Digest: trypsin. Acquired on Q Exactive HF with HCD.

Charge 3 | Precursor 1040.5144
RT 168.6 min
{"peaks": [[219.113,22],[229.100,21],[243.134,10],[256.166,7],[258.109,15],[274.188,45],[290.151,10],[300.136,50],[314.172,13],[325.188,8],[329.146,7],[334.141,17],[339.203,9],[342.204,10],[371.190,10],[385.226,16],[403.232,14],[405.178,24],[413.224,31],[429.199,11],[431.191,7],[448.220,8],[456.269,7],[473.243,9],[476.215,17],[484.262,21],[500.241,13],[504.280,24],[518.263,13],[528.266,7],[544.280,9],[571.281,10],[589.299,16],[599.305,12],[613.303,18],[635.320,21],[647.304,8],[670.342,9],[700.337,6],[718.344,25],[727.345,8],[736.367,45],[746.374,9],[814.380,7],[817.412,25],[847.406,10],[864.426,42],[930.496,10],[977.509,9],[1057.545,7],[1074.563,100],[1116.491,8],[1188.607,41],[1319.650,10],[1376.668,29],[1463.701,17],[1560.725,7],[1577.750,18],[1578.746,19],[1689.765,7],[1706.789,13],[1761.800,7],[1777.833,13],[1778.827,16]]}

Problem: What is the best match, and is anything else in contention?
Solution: AFADALEVIPMALAENSGMNPIQTMTEVR
Estimated confidence: 99%

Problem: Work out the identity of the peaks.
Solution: {"274.188": "y2", "403.232": "y3", "504.280": "y4", "635.320": "y5", "736.367": "y6", "864.426": "y7", "977.509": "y8", "1074.563": "y9", "1188.607": "y10", "1319.650": "y11", "1376.668": "y12", "1463.701": "y13", "1577.750": "y14", "1706.789": "y15", "1777.833": "y16", "219.113": "b2", "290.151": "b3", "405.178": "b4", "476.215": "b5", "589.299": "b6", "718.344": "b7", "817.412": "b8", "930.496": "b9", "847.406": "y7-NH3", "1057.545": "y9-NH3", "1560.725": "y14-NH3", "1689.765": "y15-NH3", "700.337": "b7-H2O", "448.220": "a5", "229.100": "internal PM", "243.134": "internal LE", "256.166": "internal ALA", "258.109": "internal ADA", "300.136": "internal PMA", "314.172": "internal ALE", "325.188": "internal NPI", "334.141": "internal FAD", "339.203": "internal PIQ", "342.204": "internal LEV", "371.190": "internal ADAL", "413.224": "internal IPMA", "429.199": "internal DALE", "484.262": "internal PMALA", "613.303": "internal PMALAE", "1578.746": "y14 M+1", "1778.827": "y16 M+1"}

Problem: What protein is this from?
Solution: T-complex protein 1 subunit epsilon (CCT5, A0ABI7YZ56), residues 450 to 478.

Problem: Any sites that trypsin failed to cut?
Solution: Missed cleavages: none.

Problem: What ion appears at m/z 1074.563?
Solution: m/z 1074.563 corresponds to y9, i.e. the last 9 residues (PIQTMTEVR), charge 1+.